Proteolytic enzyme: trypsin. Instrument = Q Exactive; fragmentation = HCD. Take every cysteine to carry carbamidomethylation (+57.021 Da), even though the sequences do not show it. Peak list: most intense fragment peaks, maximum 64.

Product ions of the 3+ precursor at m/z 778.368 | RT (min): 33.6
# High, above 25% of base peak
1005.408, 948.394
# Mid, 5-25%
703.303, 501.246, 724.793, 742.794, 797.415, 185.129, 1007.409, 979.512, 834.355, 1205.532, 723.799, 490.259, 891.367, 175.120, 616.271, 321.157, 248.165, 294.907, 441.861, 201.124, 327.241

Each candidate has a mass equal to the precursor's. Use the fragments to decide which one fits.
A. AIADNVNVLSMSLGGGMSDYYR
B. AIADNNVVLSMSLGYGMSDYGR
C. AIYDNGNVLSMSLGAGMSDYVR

Answer: A (AIADNVNVLSMSLGGGMSDYYR). Count the b and y ions that match: 11 for A, 6 for B and 2 for C.

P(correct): 99%
Matched peaks: y9 at 1005.408; y8 at 948.394; y5 at 703.303; y3 at 501.246; b8 at 797.415; b2 at 185.129; b10-18 at 979.512; y6 at 834.355; y11 at 1205.532; y7 at 891.367; y1 at 175.120; y4 at 616.271; y2-17 at 321.157; int(LS) at 201.124